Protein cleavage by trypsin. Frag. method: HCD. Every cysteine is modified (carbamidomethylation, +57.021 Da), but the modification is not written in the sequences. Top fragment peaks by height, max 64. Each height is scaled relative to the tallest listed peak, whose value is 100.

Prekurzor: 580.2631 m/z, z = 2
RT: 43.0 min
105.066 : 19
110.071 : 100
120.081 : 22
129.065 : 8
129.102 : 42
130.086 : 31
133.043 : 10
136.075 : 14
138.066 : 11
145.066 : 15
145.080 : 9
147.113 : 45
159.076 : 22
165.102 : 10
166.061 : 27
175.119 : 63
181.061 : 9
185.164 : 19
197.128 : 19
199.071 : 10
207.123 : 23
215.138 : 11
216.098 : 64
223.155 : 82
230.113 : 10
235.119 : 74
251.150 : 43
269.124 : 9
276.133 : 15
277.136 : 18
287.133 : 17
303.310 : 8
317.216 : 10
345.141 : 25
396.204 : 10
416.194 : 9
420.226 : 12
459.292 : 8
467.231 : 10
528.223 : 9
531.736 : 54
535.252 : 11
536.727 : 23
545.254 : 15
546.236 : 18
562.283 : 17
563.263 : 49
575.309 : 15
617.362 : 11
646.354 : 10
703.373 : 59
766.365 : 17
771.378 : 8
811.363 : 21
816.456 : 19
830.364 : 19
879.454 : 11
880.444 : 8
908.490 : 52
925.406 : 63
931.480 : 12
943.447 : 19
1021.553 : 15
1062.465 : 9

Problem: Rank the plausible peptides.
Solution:
* PHNFEDCIK (prob. 99%)

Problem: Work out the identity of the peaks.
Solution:
147.113	y_1+
420.226	y_3+
535.252	y_4+
811.363	y_6+
925.406	y_7+
1062.465	y_8+
531.736	y_8++
235.119	b_2+
129.102	y_1-H2O+
130.086	y_1-NH3+
207.123	a_2+
110.071	imm H
120.081	imm F
133.043	imm C(cam)

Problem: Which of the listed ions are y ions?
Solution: y1, y3, y4, y6, y7 and y8.

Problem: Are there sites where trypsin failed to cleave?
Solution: Missed sites: 0.

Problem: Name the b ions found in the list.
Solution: b2.